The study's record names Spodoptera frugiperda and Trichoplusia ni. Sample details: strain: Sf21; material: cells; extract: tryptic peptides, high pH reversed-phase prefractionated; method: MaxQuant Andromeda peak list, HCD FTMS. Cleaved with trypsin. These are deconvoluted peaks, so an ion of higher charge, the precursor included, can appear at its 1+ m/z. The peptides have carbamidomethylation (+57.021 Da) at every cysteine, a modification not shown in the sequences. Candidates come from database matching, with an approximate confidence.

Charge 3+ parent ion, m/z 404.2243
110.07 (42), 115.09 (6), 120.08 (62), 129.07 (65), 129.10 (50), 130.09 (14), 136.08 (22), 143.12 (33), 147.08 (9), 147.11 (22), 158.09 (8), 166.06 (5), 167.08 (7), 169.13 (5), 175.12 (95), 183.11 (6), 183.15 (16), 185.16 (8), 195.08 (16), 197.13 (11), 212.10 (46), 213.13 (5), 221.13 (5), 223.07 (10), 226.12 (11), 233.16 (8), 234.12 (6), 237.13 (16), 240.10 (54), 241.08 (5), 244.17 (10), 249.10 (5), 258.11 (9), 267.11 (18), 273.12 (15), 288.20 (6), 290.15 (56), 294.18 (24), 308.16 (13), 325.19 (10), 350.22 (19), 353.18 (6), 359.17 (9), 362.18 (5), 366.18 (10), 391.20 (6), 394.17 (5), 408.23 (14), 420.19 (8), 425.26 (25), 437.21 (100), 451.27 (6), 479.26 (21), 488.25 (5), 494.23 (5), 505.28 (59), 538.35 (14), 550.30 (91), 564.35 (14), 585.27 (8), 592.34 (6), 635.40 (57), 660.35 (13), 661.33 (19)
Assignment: LVHELNPNFK
Posterior probability: 99%
Could also be: -
Elemental formula: C56H87N15O15
Error: +0.4 ppm
Intensity explained: 30%
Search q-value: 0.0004
Protein match: Asparagine--tRNA ligase, cytoplasmic (LOC118274672, A0A2H1VNU9)
Location: 376-385
Species: Spodoptera frugiperda
Measured neutral mass: 1209.651 Da
Order not fixed by the main ion series: L1-H3
Fragment annotation:
m/z 147.11: y1
m/z 294.18: y2
m/z 408.23: y3
m/z 505.28: y4
m/z 350.22: b3
m/z 479.26: b4
m/z 592.34: b5
m/z 129.10: y1-H2O
m/z 130.09: y1-NH3
m/z 391.20: y3-NH3
m/z 488.25: y4-NH3
m/z 185.16: a2
m/z 451.27: a4
m/z 564.35: a5
m/z 325.19: int(LNP)
m/z 359.17: int(PNF)
m/z 366.18: int(VHE)
m/z 494.23: int(HELN)
m/z 110.07: immonium H
m/z 120.08: immonium F